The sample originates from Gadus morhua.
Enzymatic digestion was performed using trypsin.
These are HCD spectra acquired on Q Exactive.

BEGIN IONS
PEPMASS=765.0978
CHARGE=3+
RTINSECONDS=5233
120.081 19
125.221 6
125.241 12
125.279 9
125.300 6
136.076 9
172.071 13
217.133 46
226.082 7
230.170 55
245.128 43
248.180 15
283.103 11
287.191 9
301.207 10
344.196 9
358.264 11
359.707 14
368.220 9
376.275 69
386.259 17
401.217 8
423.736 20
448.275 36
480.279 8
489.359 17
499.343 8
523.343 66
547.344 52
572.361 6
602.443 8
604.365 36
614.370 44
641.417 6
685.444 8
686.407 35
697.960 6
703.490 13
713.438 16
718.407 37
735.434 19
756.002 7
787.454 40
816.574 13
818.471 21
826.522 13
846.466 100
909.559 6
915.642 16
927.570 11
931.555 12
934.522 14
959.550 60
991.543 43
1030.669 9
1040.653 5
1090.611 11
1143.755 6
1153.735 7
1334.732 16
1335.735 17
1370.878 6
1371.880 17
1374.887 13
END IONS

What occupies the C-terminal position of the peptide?
K = lysine.

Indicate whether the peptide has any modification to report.
Yes. To be listed: a TMT 6/10/11-plex tag on the N-terminus and a TMT 6/10/11-plex tag on K16.

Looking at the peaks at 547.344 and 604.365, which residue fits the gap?
Observed difference: 57.021. Matching residue: glycine (G). Residue mass: 57.021.

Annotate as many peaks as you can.
120.08 is imm. F; 136.08 is imm. Y; 172.07 is int. GN; 217.13 is int. PF-CO; 230.17 is cleaved tag; 245.13 is int. PF; 301.21 is b1; 344.20 is int. PFV; 358.26 is y1-H2O; 376.28 is y1; 401.22 is int. PFVG; 448.28 is b2; 523.34 is y2; 547.34 is b3; 604.37 is b4; 686.41 is y3; 718.41 is b5; 787.45 is y4; 818.47 is a6; 846.47 is b6; 931.56 is a7; 934.52 is y5; 959.55 is b7; 991.54 is y6; 1090.61 is y7; 1334.73 is y9; 1335.74 is y9 13C

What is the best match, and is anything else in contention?
[TMT6plex]-AFVGNQLPFVGFTYFK[TMT6plex]
Estimated confidence: 0.99
Likely also present: [TMT6plex]-GVIDVLTLLK[TMT6plex], charge 2, m/z 765.01; its peaks: 386.26 is b2; 489.36 is y2; 499.34 is b3; 602.44 is y3; 614.37 is b4; 703.49 is y4; 713.44 is b5; 816.57 is y5; 826.52 is b6; 915.64 is y6; 927.57 is b7; 1030.67 is y7; 1040.65 is b8; 1143.76 is y8; 1153.74 is b9